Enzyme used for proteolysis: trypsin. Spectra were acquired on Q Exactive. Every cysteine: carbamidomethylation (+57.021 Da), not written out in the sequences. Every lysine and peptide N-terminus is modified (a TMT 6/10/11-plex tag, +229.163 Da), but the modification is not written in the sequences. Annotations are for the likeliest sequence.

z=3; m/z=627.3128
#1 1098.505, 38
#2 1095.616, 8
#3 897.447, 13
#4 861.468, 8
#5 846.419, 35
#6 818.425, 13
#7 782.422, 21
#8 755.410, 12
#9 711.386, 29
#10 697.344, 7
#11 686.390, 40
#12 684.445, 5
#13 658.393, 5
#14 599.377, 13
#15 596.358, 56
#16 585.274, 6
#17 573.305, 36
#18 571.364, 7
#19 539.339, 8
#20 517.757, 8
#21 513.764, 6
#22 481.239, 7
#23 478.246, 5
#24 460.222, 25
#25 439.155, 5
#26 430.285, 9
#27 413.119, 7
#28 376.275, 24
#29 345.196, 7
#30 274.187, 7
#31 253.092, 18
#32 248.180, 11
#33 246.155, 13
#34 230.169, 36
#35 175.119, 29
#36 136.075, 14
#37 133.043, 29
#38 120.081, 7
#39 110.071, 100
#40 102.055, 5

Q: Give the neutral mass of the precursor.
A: The value is 1878.917 Da, the product of (m/z − 1.00728) and 3.

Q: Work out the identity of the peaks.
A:
ion	m/z
y1	376.275
y2	539.339
y3	596.358
y4	711.386
y5	782.422
y6	897.447
y7++	517.757
b1	345.196
b2	460.222
b3	573.305
b4	686.390
b5	846.419
b7	1098.505
b8++	585.274
a4	658.393
a5	818.425
int. HD	253.092
int. HDAN[+0.9840]	439.155
imm. H	110.071
imm. C(cam)	133.043
imm. Y	136.075
intact tag	230.169

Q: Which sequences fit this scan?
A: DDLLCHDAN[+0.9840]GYK (very strong)

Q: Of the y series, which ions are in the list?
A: y1, y2, y3, y4, y5, y6 and y7.

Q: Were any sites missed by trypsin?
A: No missed cleavages.

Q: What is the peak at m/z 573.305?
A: The peak at m/z 573.305 comes from b3, that is, the first 3 residues (DDL), charge 1+.